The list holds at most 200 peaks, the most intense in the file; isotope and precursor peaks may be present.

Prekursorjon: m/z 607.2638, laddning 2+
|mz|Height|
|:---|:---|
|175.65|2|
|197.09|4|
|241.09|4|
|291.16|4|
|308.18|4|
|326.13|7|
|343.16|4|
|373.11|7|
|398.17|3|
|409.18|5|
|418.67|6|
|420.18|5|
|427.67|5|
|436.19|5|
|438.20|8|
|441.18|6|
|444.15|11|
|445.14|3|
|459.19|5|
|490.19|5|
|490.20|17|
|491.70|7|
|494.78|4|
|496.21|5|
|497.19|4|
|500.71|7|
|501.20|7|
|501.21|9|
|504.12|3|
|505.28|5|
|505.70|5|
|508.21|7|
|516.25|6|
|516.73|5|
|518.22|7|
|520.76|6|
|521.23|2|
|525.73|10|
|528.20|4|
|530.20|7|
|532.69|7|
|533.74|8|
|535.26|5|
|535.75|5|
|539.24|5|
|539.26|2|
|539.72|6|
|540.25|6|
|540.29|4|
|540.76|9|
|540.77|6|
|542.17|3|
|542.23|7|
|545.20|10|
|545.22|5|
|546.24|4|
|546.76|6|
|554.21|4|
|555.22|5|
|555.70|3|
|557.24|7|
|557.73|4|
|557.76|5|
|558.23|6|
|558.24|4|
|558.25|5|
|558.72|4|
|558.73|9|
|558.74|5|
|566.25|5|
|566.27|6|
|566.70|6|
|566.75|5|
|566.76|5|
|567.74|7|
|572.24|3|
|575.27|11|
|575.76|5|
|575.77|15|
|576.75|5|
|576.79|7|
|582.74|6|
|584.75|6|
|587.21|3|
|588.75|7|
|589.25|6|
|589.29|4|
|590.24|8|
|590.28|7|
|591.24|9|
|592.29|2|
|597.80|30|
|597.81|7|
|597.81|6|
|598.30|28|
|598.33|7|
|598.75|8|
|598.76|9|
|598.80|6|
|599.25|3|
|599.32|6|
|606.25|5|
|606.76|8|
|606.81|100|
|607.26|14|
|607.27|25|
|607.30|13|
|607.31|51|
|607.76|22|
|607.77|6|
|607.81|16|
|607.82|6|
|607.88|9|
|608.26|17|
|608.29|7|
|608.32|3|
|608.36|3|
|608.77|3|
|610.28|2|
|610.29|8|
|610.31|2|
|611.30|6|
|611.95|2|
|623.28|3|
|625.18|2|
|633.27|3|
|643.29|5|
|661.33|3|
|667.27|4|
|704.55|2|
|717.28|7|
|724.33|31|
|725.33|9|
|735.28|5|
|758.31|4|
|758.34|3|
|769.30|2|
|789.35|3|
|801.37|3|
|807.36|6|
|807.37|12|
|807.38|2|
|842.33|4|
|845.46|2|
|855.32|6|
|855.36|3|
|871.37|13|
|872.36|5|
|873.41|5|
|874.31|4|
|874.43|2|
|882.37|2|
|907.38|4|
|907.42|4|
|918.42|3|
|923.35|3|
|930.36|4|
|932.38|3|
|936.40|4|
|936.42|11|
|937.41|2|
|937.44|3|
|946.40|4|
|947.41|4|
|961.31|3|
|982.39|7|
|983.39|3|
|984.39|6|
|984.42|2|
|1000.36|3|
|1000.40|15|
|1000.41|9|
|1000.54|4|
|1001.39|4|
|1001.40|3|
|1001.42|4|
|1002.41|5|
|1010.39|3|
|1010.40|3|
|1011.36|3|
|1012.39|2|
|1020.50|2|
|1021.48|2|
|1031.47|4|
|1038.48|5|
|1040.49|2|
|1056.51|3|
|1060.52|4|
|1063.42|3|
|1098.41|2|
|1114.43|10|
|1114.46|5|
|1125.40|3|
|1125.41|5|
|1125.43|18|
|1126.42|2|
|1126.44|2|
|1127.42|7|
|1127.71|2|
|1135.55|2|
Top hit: VNEM(ox)NATM(ox)GSK
How sure: 0.99
Mods: oxidation on M4 and oxidation on M8
Explained intensity: 22%
Source protein: Chromosome partition protein Smc (NEF87_004941, A0ABY6HYP9)
Residues: 230-240
Neutral mass: 1212.513 Da
Order not fixed by the main ion series: G9-K11
Marked peaks:
y3: 291.16
y4: 438.20
y5: 539.24
y6: 610.29
y7: 724.33
y8: 871.37
y8++: 436.19
y9: 1000.40
y9++: 500.71
y10: 1114.46
y10++: 557.73
b3: 343.16
b4: 490.20
b8: 923.35
y5-H2O: 521.23
y6-H2O: 592.29
y8-CH4SO: 807.37
y8-NH3++: 427.67
y9-CH4SO: 936.42
y9-H2O: 982.39
y9-H2O++: 491.70
y10-CH4SO++: 525.73
b3-NH3: 326.13
b5-NH3: 587.21
b7-H2O: 758.31
precursor-CH4SO++: 575.27
precursor-NH3++: 598.75
precursor++: 607.27
y9++ M+1: 501.21
precursor-CH4SO++ M+1: 575.76
precursor-CH4SO++ M+1: 575.77
precursor-NH3++ M+1: 599.25
y6 M+1: 611.30
y7 M+1: 725.33
y9-CH4SO M+1: 937.41
y9-H2O M+1: 983.39

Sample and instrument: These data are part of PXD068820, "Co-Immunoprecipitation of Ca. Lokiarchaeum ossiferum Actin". The sample derives from Candidatus Lokiarchaeum ossiferum. The sample: material: formaldehyde-crosslinked cell lysate; treatment: anti-Lokiactin antibody pull-down; extract: immunoprecipitation, on-bead digest. Digested with trypsin. Spectra from timsTOF HT.